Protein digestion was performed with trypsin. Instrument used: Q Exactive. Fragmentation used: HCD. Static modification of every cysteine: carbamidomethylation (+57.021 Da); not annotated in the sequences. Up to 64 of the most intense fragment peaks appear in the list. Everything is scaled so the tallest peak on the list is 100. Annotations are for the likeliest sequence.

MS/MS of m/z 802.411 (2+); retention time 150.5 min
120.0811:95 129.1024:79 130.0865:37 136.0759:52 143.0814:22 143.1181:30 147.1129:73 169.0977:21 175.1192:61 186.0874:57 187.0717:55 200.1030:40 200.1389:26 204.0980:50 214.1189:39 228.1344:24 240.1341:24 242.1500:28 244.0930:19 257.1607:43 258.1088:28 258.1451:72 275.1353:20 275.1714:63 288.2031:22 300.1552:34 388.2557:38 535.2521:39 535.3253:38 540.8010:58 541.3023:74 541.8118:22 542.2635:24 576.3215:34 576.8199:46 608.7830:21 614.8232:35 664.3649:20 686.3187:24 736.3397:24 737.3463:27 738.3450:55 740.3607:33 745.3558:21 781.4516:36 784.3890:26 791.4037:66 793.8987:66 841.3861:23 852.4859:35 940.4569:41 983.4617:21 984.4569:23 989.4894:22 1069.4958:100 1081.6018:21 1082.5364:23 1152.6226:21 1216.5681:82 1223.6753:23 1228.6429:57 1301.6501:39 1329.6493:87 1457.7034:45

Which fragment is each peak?
147.1129 y1
275.1714 y2
388.2557 y3
535.3253 y4
664.3649 y5
841.3861 b7
940.4569 b8
1069.4958 b9
535.2521 b9(2+)
1216.5681 b10
608.7830 b10(2+)
1329.6493 b11
1457.7034 b12
129.1024 y1-H2O
130.0865 y1-NH3
257.1607 y2-H2O
258.1451 y2-NH3
1301.6501 a11
793.8987 prec-NH3(2+)
120.0811 Imm-F
136.0759 Imm-Y

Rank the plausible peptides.
  YRGSEFTVEFLQK [very high]

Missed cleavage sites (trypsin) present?
Missed after R2; count 1.